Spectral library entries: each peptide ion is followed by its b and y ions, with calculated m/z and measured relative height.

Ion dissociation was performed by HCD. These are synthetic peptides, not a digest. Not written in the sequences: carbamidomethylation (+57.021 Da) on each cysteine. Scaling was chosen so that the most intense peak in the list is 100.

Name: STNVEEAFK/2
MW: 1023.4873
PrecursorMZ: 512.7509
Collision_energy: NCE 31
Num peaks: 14
147.113 53 y1+
189.087 46 b2+
294.181 19 y2+
303.130 15 b3+
312.155 6 y5++
361.690 6 y6++
365.218 18 y3+
402.198 13 b4+
418.711 5 y7++
469.235 7 y8++
494.261 28 y4+
623.304 77 y5+
722.372 42 y6+
836.415 100 y7+

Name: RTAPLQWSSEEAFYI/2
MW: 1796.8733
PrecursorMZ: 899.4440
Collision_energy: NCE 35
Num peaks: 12
132.102 8 y1+
295.165 76 y2+
329.193 30 b3+
427.238 16 b7++
539.330 41 b5+
667.389 100 b6+
853.468 52 b7+
940.500 35 b8+
1156.575 48 b10+
1285.617 79 b11+
1356.654 65 b12+
1503.723 21 b13+

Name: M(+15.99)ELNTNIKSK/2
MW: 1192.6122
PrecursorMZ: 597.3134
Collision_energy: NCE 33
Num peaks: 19
147.113 22 y1+
234.145 78 y2+
277.085 89 b2+
362.240 49 y3+
390.169 58 b3+
402.732 2 y7++
459.274 14 y8++
475.324 15 y4+
504.212 10 b4+
523.796 5 y9++
589.367 19 y5+
605.260 5 b5+
690.414 38 y6+
719.303 6 b6+
804.457 100 y7+
832.387 11 b7+
917.541 85 y8+
960.482 2 b8+
1046.584 16 y9+

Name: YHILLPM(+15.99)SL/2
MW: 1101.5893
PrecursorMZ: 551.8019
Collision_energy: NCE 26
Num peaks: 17
110.071 1 H immonium
132.102 10 y1+
219.134 48 y2+
301.130 19 b2+
366.169 4 y3+
369.221 27 b6++
414.214 20 b3+
442.739 21 b7++
463.222 63 y4+
486.255 7 b8++
527.298 37 b4+
576.306 5 y5+
640.382 100 b5+
737.434 5 b6+
802.474 1 y7+
884.470 32 b7+
971.502 8 b8+

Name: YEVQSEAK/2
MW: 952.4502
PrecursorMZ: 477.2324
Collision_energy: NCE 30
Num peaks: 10
147.113 13 y1+
218.150 13 y2+
293.113 60 b2+
331.179 3 y6++
347.193 3 y3+
392.182 4 b3+
434.225 23 y4+
562.283 24 y5+
661.352 100 y6+
790.394 38 y7+

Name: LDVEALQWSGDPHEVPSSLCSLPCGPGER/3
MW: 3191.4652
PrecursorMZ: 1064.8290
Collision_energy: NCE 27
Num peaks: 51
175.119 5 y1+
229.118 17 b2+
328.187 13 b3+
386.674 11 y7++
443.216 1 y8++
457.229 13 b4+
458.236 6 y4+
515.257 9 y5+
528.266 40 b5+
566.747 2 y10++
641.350 22 b6+
675.288 4 y6+
758.848 25 y14++
769.409 18 b7+
772.341 87 y7+
789.365 1 b14++
808.382 3 y15++
838.899 3 b15++
885.425 8 y8+
887.426 2 b16++
941.433 4 y17++
955.488 15 b8+
972.457 14 y9+
974.458 2 b18++
989.959 100 y18++
1031.000 1 b19++
1042.520 7 b9+
1047.473 4 y19++
1075.983 19 y20++
1099.542 2 b10+
1111.015 3 b20++
1119.499 37 y21++
1132.487 15 y10+
1211.073 2 b22++
1212.539 59 y22++
1214.569 6 b11+
1245.571 4 y11+
1276.568 29 y23++
1332.604 4 y12+
1333.110 22 y24++
1368.629 14 y25++
1419.635 3 y13+
1433.150 8 y26++
1448.680 3 b13+
1482.684 3 y27++
1516.688 51 y14+
1577.723 1 b14+
1615.757 8 y15+
1676.792 7 b15+
1744.799 3 y16+
1978.911 4 y18+

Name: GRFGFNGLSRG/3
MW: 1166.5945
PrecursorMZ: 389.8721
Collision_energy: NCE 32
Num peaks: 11
214.130 7 b2+
232.140 2 y2+
319.172 100 y3+
361.198 3 b3+
418.220 23 b4+
432.257 17 y4+
489.278 41 y5+
565.288 18 b5+
603.321 8 y6+
679.331 2 b6+
736.353 9 b7+

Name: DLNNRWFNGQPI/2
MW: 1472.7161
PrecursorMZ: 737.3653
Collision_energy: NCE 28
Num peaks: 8
229.155 100 y2+
613.305 4 b5+
799.385 4 b6+
946.453 10 b7+
1017.526 3 y8+
1060.496 8 b8+
1117.517 6 b9+
1245.576 74 b10+

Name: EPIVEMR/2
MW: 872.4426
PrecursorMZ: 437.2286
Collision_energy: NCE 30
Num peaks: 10
175.119 19 y1+
227.103 1 b2+
267.639 2 y4++
306.159 58 y2+
324.181 1 y5++
372.707 8 y6++
435.202 90 y3+
534.270 100 y4+
647.354 63 y5+
744.407 1 y6+